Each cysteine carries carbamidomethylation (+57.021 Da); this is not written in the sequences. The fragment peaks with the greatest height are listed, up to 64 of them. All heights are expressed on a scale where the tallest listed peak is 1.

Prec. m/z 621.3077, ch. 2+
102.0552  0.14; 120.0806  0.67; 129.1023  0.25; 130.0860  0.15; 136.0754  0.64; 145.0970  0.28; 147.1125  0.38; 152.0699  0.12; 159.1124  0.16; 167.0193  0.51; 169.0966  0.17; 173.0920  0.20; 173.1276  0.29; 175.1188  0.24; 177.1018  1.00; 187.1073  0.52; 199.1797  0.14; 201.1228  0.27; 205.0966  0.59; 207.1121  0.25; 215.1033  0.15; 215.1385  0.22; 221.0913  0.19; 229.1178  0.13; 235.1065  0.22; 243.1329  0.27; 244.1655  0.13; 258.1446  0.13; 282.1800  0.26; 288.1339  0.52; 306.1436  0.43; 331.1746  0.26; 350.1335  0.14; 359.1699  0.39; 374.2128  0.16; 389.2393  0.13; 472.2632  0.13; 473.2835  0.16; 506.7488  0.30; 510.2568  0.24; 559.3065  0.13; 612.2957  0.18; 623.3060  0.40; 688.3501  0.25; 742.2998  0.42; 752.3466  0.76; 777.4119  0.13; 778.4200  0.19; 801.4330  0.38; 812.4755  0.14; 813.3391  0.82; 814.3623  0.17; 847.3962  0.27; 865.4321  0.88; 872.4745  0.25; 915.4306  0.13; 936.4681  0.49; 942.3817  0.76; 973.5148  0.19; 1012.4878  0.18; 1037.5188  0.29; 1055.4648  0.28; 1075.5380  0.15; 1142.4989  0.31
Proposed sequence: GFTALESM[Oxidation]LEK (99%)
Mods: oxidation on M8
Elemental formula: C54H88N12O19S
Intensity explained: 47%
Bond coverage: 7 of 10
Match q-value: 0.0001
Protein match: glutathione transferase (AXG93_4874s1100, A0A176WF49)
Residues: 151-161
Stretches of unproven order: G1-F2, S7-M8, L9-E10
Peak labels: [(177.1018, "a2"), (865.4321, "y7"), (752.3466, "y6"), (120.0806, "imm F"), (205.0966, "b2"), (288.1339, "b3-H2O"), (936.4681, "y8"), (306.1436, "b3"), (623.3060, "y5"), (359.1699, "b4-H2O"), (801.4330, "y7-CH4SO"), (147.1125, "y1"), (1037.5188, "y9"), (872.4745, "y8-CH4SO"), (129.1023, "y1-H2O"), (688.3501, "y6-CH4SO"), (510.2568, "y9-H2O^2+"), (973.5148, "y9-CH4SO"), (612.2957, "p-H2O^2+"), (130.0860, "y1-NH3"), (102.0552, "imm E"), (389.2393, "y3"), (559.3065, "y5-CH4SO"), (258.1446, "y2-H2O")]

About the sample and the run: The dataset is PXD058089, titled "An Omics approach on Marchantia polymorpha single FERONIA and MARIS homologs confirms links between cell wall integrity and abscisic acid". Source species: Marchantia polymorpha. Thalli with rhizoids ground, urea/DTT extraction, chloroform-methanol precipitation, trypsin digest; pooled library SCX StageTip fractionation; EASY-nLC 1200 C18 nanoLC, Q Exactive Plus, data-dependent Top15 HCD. Peptides were produced with trypsin as the protease. The spectra come from Q Exactive Plus, and fragmentation was by HCD.